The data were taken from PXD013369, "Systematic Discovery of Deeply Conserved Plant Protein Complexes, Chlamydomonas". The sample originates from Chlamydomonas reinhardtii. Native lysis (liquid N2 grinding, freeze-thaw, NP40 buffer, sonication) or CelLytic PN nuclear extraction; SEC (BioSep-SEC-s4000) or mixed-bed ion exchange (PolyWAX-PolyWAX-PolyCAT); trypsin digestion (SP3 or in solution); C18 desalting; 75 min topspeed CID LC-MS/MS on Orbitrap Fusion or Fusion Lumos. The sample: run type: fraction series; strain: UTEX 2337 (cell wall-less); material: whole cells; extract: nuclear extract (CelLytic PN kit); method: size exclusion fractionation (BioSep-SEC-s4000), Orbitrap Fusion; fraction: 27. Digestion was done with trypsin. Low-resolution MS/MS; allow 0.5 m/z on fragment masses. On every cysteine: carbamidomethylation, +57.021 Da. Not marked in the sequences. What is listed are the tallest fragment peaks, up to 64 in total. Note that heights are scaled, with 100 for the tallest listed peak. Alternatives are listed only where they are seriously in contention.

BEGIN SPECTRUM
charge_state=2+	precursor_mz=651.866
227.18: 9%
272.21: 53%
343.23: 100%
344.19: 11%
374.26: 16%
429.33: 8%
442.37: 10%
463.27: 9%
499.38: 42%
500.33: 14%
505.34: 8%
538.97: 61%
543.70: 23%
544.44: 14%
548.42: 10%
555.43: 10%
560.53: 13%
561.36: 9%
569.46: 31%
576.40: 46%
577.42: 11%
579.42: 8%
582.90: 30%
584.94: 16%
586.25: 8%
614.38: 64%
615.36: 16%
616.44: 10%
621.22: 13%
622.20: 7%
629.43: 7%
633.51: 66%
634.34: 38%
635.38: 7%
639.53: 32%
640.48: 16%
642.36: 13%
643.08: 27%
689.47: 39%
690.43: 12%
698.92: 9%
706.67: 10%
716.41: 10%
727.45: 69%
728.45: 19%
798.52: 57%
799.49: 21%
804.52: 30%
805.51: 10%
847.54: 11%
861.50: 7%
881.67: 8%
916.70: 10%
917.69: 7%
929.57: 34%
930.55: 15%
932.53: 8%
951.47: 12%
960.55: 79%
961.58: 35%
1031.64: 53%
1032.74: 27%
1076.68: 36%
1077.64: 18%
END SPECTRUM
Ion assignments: y2 +PR (272.21) | y3 +A (343.23) | y4 +V (442.37) | y5 +G (499.38) | y6 +D (614.38) | y7 +I (727.45) | y8 +A (798.52) | y9 +M (929.57) | y10 +F (1076.68) | y10(2+) (538.97) | b2 +LL (227.18) | b3 +F (374.26) | b4 +M (505.34) | b5 +A (576.40) | b6 +I (689.47) | b7 +D (804.52) | b8 +G (861.50) | b9 +V (960.55) | b10 +A (1031.64) | a5 (548.42) | p-H2O(2+) (643.08) | y5 iso1 (500.33) | b5 iso1 (577.42) | y6 iso1 (615.36) | b6 iso1 (690.43) | y7 iso1 (728.45) | y8 iso1 (799.49) | b7 iso1 (805.51) | y9 iso1 (930.55) | b9 iso1 (961.58) | b10 iso1 (1032.74) | y10 iso1 (1077.64)
Peptide: LLFMAIDGVAPR - almost certain
PTMs: none
Molecular formula: C60H99N15O15S
Calculated monoisotopic mass: 1301.7166 Da
Backbone bonds with an ion: 9 of 11
Protein match: Uncharacterized protein (CHLRE_06g280050v5, A0A2K3DPK1)
Residues: 80-91
Observed mass: 1301.717 Da
Residues the ladder does not order: P11-R12